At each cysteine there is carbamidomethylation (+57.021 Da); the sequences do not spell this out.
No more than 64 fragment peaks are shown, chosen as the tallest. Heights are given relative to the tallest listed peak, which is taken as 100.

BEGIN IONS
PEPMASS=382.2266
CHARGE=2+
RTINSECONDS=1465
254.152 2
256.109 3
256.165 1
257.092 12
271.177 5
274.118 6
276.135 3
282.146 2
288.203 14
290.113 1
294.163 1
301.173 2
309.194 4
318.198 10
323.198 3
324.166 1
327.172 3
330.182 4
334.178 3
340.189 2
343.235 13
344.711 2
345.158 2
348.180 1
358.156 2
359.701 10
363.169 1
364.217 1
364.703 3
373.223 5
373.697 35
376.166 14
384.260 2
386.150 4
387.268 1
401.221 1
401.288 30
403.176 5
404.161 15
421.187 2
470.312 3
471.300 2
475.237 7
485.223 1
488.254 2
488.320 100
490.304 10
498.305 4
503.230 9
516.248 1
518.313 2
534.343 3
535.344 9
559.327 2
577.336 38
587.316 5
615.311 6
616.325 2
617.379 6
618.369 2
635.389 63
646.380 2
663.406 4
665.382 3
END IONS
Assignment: GAFSLIR (confidence 98%)
Mods: none | Chemical formula: C35H58N10O9 | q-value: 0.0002 | Source protein: 3-oxoacyl-[acyl-carrier-protein] reductase (fabG, Q1D341) | Organism: Myxococcus xanthus | Observed mass: 762.439 Da | Residues the ladder does not order: G1-A2, I6-R7
Interpreted peaks: 288.20 (y2), 401.29 (y3), 488.32 (y4), 635.39 (y5), 318.20 (y5++), 276.14 (b3), 363.17 (b4), 271.18 (y2-NH3), 384.26 (y3-NH3), 470.31 (y4-H2O), 617.38 (y5-H2O), 309.19 (y5-H2O++), 344.71 (y6-H2O++), 345.16 (b4-H2O), 373.22 (precursor-H2O++)

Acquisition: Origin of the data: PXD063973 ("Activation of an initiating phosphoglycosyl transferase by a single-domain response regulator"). Sample from Myxococcus xanthus DK 1622. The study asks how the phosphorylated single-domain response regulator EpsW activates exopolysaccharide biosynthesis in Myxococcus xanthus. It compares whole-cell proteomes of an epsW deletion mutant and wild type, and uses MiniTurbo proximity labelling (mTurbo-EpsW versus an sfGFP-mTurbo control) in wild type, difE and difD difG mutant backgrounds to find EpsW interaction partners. Conditions of this sample: strain: DK1622 background; material: cells. Protease: trypsin. Instrument: Orbitrap Exploris 480; fragmentation: HCD.